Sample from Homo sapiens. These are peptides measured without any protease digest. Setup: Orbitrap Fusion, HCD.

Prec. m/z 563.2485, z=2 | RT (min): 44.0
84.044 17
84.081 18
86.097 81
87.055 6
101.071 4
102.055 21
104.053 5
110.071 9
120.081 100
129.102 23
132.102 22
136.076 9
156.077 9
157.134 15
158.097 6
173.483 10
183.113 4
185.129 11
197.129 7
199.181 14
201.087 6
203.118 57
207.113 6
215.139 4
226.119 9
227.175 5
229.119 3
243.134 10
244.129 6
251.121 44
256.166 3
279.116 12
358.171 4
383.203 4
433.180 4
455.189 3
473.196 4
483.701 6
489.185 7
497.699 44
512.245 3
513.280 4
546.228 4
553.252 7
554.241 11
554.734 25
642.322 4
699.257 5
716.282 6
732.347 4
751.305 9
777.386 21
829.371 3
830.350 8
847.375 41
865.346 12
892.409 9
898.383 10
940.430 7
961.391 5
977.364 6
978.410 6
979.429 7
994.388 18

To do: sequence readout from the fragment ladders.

With a charge of 2+, the precursor at m/z 563.2485 amounts to 1124.482 Da as a neutral molecule.

Take water plus a proton (19.018) as the start and read the y series from the C-terminus:
y1 132.102: +113.084 = L/I
y ion 732.347: +600.245 = a gap that this step does not resolve
y ion 847.375: +115.028 = D
y ion 978.410: +131.035 = M
The whole peptide (MH+) lies 147.08 above the last y ion, matching F

b series from the N-terminal end, starting value H+ (1.007):
b2 279.116: +278.109 = possibly D + Y, or F + M (order not shown)
b ion 751.305: +472.189 = a gap that this step does not resolve
b ion 865.346: +114.041 = N
b ion 994.388: +129.042 = E
Step from the last b ion to MH+ less water: 113.09 = L/I

b 751.305 plus y 732.347 differs from the neutral mass plus two protons by 357.15 = a gap that this step does not resolve

Combined: FMD(357.15 Da)NEL. These steps give only the mass of each gap. Leu and Ile weigh the same, so both are written L.

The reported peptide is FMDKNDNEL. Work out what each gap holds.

Gap 357.15 -> KND (357.165)
Total: 1124.481 Da calculated, 1124.482 Da from the precursor.

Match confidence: 99%
Ion assignments:
ion	m/z
y1 +L	132.102
y6	732.347
y7 +D	847.375
y8 +M	978.410
b2 +FM	279.116
b6	751.305
b7 +N	865.346
b7++	433.180
b8 +E	994.388
b8++	497.699
y2-H2O	243.134
y7-H2O	829.371
y7-NH3	830.350
y8-NH3	961.391
b8-NH3	977.364
b8-NH3++	489.185
a2	251.121
precursor-H2O++	554.241
precursor-NH3++	554.734
internal DK	244.129
internal DKN	358.171
internal DKND	473.196
immonium E-H2O	84.044
immonium K-NH3	84.081
immonium L/I	86.097
immonium N	87.055
immonium E	102.055
immonium M	104.053
immonium F	120.081
Looks chimeric with: ALAEEVEQVH (2+, m/z 562.78): y1 156.077, b2 185.129, b3 256.166, y3 383.203, y4 512.245, y8 940.430